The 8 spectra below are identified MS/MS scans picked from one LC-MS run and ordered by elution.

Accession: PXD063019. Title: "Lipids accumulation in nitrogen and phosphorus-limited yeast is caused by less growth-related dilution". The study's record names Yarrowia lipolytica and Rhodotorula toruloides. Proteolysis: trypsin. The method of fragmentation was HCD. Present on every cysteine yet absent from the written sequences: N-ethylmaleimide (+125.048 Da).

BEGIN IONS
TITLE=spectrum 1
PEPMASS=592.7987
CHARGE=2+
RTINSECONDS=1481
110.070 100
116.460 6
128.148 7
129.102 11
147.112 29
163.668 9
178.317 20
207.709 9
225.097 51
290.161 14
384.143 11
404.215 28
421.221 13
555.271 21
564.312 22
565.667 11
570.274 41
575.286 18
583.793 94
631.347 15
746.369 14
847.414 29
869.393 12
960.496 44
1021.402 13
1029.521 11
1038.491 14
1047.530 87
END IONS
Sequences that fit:
1. HSLTDNIGAEK [99%]
Modified residues: none
Calculated mass: 1183.5833 Da
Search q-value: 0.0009
Order not shown by the fragments: N6-I7, G8-E10
What each peak is:
Imm-H	110.070
y1-H2O	129.102
y1	147.112
b2	225.097
y4	404.215
b4-H2O	421.221
precursor-H2O²⁺	583.793
y6	631.347
y7	746.369
y8	847.414
y9	960.496
y10-H2O	1029.521
b10	1038.491
y10	1047.530

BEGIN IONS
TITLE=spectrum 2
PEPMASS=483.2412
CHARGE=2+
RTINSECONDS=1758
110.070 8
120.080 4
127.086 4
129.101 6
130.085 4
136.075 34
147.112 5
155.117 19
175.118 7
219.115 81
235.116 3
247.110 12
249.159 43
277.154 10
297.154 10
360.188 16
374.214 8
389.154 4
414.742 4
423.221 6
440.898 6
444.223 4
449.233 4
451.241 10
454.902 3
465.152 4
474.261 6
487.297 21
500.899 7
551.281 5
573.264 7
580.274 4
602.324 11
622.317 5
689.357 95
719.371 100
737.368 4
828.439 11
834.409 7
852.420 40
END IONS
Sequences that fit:
1. M[+15.9949]VPAQFEK [99%]
Modified residues: oxidation on M1
Calculated mass: 964.4688 Da
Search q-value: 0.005
Order not shown by the fragments: M1-V2, F6-E7
What each peak is:
Imm-F	120.080
y1-H2O	129.101
y1-NH3	130.085
y1	147.112
a2	219.115
b2	247.110
internal PAQ	297.154
y6²⁺	360.188
y3	423.221
internal PAQF	444.223
precursor-CH4SO²⁺	451.241
y4	551.281
internal PAQFE	573.264
y5	622.317
y6	719.371
Apparently also in the isolation window: IYSDIAQR (2+, m/z 483.26): y1 175.118, b2 277.154, y3 374.214, y4 487.297, y5 602.324, y6 689.357, y7 852.420

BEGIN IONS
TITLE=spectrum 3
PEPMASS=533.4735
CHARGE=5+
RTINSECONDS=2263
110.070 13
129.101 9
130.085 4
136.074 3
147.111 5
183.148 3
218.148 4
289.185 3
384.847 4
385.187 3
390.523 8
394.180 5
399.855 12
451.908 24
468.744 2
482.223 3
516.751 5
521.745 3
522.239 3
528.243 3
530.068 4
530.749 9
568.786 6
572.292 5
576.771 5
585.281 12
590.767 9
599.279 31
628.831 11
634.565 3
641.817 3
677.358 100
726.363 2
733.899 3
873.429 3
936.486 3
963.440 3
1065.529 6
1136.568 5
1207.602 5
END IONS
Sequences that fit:
1. KDDKPESYPHIPLNRPGTAEEAAK [90%]
Modified residues: none
Calculated mass: 2662.3351 Da
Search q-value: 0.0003
Order not shown by the fragments: K1-K4, P5-Y8, N14-R15, P16-E21
What each peak is:
Imm-H	110.070
y1-H2O	129.101
y1-NH3	130.085
Imm-Y	136.074
y1	147.111
y2	218.148
y3	289.185
b10³⁺	399.855
y13³⁺	451.908
b8²⁺	482.223
b9-H2O²⁺	521.745
b9-NH3²⁺	522.239
precursor-NH3⁵⁺	530.068
b9²⁺	530.749
y11²⁺	572.292
b10-NH3²⁺	590.767
b10²⁺	599.279
y12²⁺	628.831
y13²⁺	677.358
y20³⁺	726.363
y14²⁺	733.899
y9	873.429
b8	963.440

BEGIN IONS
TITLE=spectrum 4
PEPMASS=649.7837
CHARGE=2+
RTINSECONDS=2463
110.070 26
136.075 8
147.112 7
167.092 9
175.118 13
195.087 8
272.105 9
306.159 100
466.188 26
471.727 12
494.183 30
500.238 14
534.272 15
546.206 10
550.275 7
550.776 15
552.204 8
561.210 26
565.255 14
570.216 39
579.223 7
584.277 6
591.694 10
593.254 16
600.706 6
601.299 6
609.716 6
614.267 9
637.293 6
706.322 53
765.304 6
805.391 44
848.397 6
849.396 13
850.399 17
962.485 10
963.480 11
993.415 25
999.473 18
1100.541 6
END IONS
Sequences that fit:
1. ACGHVGDIDMR [99%]
Modified residues: only the fixed ones
Calculated mass: 1297.5543 Da
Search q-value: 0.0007
Order not shown by the fragments: G6-D7, I8-D9
What each peak is:
Imm-H	110.070
internal GH-CO	167.092
y1	175.118
internal GH	195.087
a2	272.105
y2	306.159
a4	466.188
y8²⁺	471.727
b4	494.183
y9²⁺	500.238
y4	534.272
a5	565.255
b5	593.254
y10²⁺	614.267
y6	706.322
b7	765.304
y7	805.391
b9	993.415
y9	999.473

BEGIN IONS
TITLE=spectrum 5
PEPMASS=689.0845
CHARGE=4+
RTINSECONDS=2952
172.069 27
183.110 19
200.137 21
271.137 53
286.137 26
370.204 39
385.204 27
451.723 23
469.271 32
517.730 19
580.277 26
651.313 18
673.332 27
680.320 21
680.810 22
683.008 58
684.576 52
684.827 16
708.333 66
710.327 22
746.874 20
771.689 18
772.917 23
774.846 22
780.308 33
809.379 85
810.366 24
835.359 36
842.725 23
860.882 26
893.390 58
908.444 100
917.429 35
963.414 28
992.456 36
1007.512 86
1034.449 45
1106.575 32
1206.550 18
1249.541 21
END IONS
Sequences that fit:
1. QVNVDQHVLTAEGSQIAQSGSHEYR [90%]
Modified residues: none
Calculated mass: 2752.3165 Da
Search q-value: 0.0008
From protein: phenylalanine--tRNA ligase (FGENESH: predicted gene_2.491, A0A0K3CE56)
Order not shown by the fragments: Q1-V2, N3-V4, D5-V8, G13-I16, S19-R25
What each peak is:
a2	200.137
b8-H2O²⁺	451.723
y9²⁺	517.730
precursor-H2O⁴⁺	684.576
precursor-NH3⁴⁺	684.827
y13²⁺	710.327
y21³⁺	771.689
y14²⁺	774.846
y15²⁺	810.366
y7	835.359
y23³⁺	842.725
y16²⁺	860.882
y17²⁺	917.429
y8	963.414
y9	1034.449

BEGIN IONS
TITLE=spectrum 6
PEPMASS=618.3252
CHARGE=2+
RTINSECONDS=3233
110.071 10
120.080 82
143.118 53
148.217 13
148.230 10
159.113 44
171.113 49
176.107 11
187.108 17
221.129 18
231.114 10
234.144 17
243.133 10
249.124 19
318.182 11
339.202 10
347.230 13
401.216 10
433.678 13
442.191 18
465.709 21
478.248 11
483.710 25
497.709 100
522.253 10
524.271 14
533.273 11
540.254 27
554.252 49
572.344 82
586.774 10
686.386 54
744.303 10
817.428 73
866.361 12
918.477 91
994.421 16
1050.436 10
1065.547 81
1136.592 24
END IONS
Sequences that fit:
1. VAFTMNPQLSK [99%]
Modified residues: none
Calculated mass: 1234.6380 Da
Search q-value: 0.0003
Order not shown by the fragments: P7-Q8, S10-K11
What each peak is:
Imm-F	120.080
a2	143.118
b2	171.113
internal FT-CO	221.129
internal FT-H2O	231.114
y2	234.144
internal FT	249.124
b3	318.182
internal PQL	339.202
y3	347.230
b4-H2O	401.216
y9-H2O²⁺	524.271
y9²⁺	533.273
y5	572.344
y6	686.386
y7	817.428
y8	918.477
y9	1065.547
y10	1136.592

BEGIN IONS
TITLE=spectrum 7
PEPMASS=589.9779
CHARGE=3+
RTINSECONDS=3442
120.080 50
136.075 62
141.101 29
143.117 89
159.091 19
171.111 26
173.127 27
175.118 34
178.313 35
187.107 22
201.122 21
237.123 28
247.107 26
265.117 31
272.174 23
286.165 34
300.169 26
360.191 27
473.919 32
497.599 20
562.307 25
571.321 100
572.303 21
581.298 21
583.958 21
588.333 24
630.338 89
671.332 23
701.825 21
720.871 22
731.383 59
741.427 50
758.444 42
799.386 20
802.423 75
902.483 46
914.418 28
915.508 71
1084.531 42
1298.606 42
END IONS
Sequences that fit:
1. KLDDAQNELGIPLGER [90%]
Modified residues: none
Calculated mass: 1766.9163 Da
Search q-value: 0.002
Order not shown by the fragments: K1-Q6, N7-E8, P12-E15
What each peak is:
y1	175.118
y5²⁺	286.165
y5	571.321
b6	671.332
y7	741.427
b8	914.418
b10	1084.531

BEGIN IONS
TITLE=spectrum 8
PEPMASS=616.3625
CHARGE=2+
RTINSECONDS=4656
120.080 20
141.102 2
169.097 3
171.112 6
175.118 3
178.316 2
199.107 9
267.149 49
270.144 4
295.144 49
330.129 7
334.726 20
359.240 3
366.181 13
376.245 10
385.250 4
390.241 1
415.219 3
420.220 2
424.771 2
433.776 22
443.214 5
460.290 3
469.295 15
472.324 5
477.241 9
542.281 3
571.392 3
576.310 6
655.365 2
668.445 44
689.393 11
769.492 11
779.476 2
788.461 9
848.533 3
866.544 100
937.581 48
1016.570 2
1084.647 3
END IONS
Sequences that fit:
1. FFAPTPVIAIR [99%]
Modified residues: none
Calculated mass: 1230.7125 Da
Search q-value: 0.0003
Order not shown by the fragments: A9-I10
What each peak is:
Imm-F	120.080
internal AP-CO	141.102
internal AP	169.097
internal PT-CO	171.112
y1	175.118
internal PT	199.107
a2	267.149
internal APT	270.144
b2	295.144
y6²⁺	334.726
y3	359.240
b3	366.181
y7-H2O²⁺	376.245
y7²⁺	385.250
y8-H2O²⁺	424.771
y8²⁺	433.776
y9-H2O²⁺	460.290
y9²⁺	469.295
y4	472.324
y5	571.392
y6	668.445
y7	769.492
y8-H2O	848.533
y8	866.544
y9	937.581
y10	1084.647